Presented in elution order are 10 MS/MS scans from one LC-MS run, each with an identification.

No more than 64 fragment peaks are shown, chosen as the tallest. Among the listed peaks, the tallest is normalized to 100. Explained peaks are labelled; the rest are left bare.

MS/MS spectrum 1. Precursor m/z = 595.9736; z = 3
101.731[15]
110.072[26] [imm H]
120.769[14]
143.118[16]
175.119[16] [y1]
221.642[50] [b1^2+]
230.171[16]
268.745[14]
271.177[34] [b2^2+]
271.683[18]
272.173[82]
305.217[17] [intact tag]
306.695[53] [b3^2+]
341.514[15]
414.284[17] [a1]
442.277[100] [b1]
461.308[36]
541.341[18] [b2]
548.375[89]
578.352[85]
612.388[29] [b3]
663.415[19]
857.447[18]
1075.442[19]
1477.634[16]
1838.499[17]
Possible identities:
1. (tmtpro)-HVAVTNMNEHSSR (probable)

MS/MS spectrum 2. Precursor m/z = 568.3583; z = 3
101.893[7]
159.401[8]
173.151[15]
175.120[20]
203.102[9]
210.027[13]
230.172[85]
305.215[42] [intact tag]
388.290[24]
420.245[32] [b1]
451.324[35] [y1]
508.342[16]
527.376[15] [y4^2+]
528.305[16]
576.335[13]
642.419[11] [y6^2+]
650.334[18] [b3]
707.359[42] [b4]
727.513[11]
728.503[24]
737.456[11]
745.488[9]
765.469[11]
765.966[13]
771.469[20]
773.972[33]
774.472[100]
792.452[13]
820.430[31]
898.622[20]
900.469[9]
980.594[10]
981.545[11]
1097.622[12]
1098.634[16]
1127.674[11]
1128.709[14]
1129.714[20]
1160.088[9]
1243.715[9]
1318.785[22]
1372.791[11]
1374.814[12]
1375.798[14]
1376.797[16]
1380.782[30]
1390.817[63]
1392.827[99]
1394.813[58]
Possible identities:
1. (tmtpro)-DTEGIK(tmtpro)K(tmtpro) (secure)

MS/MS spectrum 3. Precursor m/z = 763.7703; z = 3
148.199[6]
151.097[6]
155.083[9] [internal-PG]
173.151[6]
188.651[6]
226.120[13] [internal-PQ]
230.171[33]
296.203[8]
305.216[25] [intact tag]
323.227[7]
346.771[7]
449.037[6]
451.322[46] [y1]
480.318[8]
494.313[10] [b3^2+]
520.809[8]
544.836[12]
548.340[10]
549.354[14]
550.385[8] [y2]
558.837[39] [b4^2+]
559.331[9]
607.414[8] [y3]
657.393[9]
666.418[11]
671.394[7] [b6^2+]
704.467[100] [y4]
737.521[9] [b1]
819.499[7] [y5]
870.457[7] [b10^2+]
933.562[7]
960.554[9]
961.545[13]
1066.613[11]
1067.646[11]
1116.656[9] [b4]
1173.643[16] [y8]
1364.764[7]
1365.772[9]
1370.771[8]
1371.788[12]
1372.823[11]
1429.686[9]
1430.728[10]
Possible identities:
1. (tmtpro)-K(tmtpro)SYEPQEDPGVK(tmtpro) (secure)

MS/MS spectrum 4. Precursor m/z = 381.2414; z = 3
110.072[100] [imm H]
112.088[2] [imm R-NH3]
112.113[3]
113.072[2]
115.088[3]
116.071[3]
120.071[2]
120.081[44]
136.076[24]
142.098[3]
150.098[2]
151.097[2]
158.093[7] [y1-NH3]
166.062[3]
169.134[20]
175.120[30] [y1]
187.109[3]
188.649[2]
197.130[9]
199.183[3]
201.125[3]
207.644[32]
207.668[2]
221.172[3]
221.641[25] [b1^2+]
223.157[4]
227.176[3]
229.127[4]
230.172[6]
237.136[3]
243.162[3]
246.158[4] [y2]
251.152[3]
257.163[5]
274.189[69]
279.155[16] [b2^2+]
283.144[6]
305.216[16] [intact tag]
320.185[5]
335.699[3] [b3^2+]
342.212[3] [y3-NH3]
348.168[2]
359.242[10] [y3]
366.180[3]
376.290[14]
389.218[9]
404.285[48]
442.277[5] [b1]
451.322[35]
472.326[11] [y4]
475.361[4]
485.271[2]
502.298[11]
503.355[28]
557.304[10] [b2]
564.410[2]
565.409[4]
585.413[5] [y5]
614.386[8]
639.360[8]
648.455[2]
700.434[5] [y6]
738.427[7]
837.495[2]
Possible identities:
1. (tmtpro)-HDLLLAR (secure)
Probable second peptide in the scan: (tmtpro)-VVHLDVR [z=3] - 274.189 (y2), 389.218 (y3), 502.298 (y4), 503.355 (b2), 639.360 (y5), 738.427 (y6)

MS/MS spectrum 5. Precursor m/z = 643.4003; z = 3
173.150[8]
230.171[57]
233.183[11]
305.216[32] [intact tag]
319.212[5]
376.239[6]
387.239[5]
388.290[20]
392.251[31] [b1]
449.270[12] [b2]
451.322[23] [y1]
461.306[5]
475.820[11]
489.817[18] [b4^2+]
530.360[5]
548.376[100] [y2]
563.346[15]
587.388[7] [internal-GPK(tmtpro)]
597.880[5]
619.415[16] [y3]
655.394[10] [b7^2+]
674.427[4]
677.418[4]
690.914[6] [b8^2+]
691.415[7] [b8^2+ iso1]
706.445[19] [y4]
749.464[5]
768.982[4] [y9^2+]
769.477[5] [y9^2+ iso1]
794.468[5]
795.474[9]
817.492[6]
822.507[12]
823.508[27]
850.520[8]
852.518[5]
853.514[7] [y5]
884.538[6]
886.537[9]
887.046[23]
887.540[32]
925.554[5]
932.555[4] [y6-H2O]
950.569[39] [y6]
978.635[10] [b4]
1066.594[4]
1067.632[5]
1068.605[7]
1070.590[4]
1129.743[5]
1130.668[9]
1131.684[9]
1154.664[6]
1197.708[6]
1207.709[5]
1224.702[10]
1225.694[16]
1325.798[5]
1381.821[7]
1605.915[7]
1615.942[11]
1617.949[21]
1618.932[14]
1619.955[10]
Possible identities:
1. (tmtpro)-SGPK(tmtpro)PFSAPK(tmtpro) (probable)

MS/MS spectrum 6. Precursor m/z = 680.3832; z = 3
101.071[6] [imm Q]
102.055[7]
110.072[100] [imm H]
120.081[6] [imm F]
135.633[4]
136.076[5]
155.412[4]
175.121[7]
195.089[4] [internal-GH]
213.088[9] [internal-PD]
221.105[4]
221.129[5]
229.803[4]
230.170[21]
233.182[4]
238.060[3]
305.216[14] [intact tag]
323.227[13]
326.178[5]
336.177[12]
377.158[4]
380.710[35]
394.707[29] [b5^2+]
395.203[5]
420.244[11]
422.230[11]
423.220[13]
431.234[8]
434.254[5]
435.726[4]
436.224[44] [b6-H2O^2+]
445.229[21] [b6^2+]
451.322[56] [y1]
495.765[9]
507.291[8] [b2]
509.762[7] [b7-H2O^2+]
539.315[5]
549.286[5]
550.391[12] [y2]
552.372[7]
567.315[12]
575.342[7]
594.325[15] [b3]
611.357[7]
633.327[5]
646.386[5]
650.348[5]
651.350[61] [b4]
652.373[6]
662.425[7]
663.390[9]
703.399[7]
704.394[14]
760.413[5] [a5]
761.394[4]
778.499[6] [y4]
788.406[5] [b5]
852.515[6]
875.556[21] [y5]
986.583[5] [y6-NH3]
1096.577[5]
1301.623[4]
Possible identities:
1. (tmtpro)-MASGHTFQPDLVK(tmtpro) (secure)

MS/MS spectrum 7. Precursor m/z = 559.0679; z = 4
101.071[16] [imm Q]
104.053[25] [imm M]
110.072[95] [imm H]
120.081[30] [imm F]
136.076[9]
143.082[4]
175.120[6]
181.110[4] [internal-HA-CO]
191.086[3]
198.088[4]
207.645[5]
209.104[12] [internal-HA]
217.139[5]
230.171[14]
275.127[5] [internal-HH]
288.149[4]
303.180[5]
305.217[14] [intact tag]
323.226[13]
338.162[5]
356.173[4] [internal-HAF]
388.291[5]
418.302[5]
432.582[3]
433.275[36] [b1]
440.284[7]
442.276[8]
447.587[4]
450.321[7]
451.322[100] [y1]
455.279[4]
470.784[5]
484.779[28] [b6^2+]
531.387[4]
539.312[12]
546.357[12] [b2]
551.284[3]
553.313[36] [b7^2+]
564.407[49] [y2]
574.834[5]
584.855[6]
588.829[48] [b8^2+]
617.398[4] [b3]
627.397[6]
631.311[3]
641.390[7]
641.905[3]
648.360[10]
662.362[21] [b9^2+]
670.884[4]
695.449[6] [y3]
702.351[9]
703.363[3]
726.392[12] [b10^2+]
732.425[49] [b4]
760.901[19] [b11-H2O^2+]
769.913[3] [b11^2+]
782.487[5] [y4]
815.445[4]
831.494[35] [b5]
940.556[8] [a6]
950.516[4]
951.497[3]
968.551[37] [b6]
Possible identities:
1. (tmtpro)-QIADVHHAFQSMIK(tmtpro) (secure)

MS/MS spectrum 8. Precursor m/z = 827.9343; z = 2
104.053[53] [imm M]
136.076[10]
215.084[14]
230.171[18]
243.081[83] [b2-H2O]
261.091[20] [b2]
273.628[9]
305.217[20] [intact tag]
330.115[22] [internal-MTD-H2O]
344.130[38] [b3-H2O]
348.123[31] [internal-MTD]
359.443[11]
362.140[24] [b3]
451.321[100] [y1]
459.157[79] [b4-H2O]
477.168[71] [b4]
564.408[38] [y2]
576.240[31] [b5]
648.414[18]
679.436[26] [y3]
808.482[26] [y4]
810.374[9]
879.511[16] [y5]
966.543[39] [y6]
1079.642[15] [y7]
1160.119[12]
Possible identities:
1. (ac)-SMTDVLSAEDIK(tmtpro) (secure)

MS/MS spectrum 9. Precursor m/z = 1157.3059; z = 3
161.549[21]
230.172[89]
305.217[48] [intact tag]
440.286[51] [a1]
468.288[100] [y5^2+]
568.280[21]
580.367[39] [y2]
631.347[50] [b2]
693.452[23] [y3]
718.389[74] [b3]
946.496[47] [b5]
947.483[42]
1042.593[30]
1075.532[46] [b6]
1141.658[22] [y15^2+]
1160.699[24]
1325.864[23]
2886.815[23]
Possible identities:
1. (tmtpro)-YYSLDELSQGGVEEDLK(tmtpro)ELLK(tmtpro)E (probable)

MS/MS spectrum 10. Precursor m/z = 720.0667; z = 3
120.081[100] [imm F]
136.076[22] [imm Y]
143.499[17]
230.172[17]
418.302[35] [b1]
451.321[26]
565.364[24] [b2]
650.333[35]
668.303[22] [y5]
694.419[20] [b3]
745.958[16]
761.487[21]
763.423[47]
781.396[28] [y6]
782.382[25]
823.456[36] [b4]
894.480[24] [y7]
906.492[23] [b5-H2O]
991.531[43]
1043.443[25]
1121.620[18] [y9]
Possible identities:
1. (tmtpro)-IFEETLNILIYENSR (secure)

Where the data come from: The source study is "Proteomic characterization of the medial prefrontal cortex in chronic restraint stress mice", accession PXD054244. This sample is of Mus musculus origin. Recorded for this sample: material: medial prefrontal cortex. Enzymatic digestion was performed using trypsin. Tandem mass spectra were obtained on Orbitrap Fusion Lumos.